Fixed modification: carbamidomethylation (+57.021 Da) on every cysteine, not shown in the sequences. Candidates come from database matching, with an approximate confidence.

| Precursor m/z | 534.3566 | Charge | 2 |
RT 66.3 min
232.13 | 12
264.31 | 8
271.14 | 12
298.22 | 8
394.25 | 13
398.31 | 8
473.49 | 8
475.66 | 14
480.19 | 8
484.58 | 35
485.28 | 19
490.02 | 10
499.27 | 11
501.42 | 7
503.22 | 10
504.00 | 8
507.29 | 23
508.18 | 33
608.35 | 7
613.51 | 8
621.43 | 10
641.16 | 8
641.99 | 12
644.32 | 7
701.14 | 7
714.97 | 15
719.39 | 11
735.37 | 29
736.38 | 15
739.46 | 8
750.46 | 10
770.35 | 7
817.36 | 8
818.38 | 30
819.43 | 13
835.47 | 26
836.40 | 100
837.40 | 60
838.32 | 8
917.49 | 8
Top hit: VK(+4.03)TNLPIFK(+4.03) (99%)
Modified residues: a SILAC label on K2 and a SILAC label on K9
Formula: C51H78[2H]8N12O12
Error: -0.4 ppm
Intensity explained: 55%
Protein: Sorting nexin-3 (SNX3, O60493)
Precursor neutral mass: 1066.699 Da
Residues whose order the peaks leave open: P6-I7
Assignments: 232.13 = b2; 298.22 = y2; 394.25 = y3-17; 484.58 = y8(2+); 508.18 = y4; 621.43 = y5; 735.37 = y6; 736.38 = y6 M+1; 770.35 = b7; 818.38 = y7-18; 836.40 = y7; 837.40 = y7 M+1; 917.49 = b8

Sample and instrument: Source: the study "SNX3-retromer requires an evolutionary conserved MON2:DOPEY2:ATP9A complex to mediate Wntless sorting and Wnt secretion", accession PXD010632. Species sampled: Homo sapiens. SILAC-labelled (light/medium/heavy) RPE-1 cells lysed in NP40 buffer; GFP nanotrap immunoisolation; pooled beads eluted in LDS buffer; SDS-PAGE separation; LC-MS/MS on LTQ Orbitrap Velos. The sample: strain: RPE-1; material: cell lysate; extract: GFP nanotrap immunoprecipitation; silac channels: GFP (light), GFP-SNX3 (medium), GFP-SNX12 (heavy). Protease for the digest: trypsin. Note that the data were acquired on LTQ Orbitrap Velos with CID fragmentation. Fragment tolerance: 0.5 m/z.